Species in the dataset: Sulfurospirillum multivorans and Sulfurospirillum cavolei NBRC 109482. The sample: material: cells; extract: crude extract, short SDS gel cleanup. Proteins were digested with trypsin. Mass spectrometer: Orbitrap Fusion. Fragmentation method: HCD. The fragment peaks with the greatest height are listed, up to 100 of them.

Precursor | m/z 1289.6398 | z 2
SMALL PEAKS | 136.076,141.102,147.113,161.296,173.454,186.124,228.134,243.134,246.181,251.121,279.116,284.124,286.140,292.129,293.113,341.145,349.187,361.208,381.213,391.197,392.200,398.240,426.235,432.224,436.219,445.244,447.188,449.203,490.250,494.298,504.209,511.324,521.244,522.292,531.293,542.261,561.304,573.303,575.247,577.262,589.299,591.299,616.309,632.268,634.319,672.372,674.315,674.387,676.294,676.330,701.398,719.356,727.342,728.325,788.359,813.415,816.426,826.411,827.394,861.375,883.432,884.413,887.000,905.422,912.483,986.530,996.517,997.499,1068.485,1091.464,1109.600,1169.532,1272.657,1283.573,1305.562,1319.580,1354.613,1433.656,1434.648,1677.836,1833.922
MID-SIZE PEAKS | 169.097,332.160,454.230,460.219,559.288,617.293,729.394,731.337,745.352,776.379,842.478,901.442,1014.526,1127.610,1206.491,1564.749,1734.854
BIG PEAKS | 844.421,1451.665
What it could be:
  IGDPAYQVGIIPANTYEGQTEDVK (prob. 99%)
Modified residues: none
Elemental formula: C114H176N28O40
Mass error: +2.0 ppm
Matched intensity: 77%
Bonds covered: 20 of 23
Measured neutral mass: 2577.265 Da
Order not shown by the fragments: I1-D3, P4-A5
Annotation: 1451.665: y13 | 844.421: b8 | 745.352: b7 | 1014.526: b10 | 460.219: PAYQ internal | 617.293: b6 | 559.288: PAYQV internal | 901.442: b9 | 1564.749: y14 | 776.379: y7 | 1734.854: y16 | 1127.610: b11 | 332.160: PAY internal | 454.230: b5 | 169.097: PA internal | 905.422: y8 | 591.299: y5 | 616.309: PAYQVG internal | 292.129: YQ internal | 1068.485: y9 | 246.181: y2 | 1833.922: y17 | 341.145: GDPA internal | 1169.532: y10 | 286.140: b3 | 1434.648: y13-NH3 | 1283.573: y11 | 986.530: a10 | 398.240: QVGI internal | 1433.656: y13-H2O | 997.499: b10-NH3 | 490.250: y4 | 883.432: b9-H2O | 589.299: a6 | 826.411: b8-H2O | 361.208: y3 | 391.197: YQV internal | 676.294: PANTYE internal | 1677.836: y15 | 827.394: b8-NH3 | 996.517: b10-H2O | 816.426: a8 | 147.113: y1 | 136.076: imm(Y) | 436.219: b5-H2O | 1354.613: y12 | 884.413: b9-NH3 | 1109.600: b11-H2O | 141.102: PA-CO internal | 284.124: DPA internal | 728.325: b7-NH3 | 293.113: YE internal | 228.134: QV internal | 727.342: b7-H2O | 447.188: DPAY internal | 719.356: y6 | 426.235: a5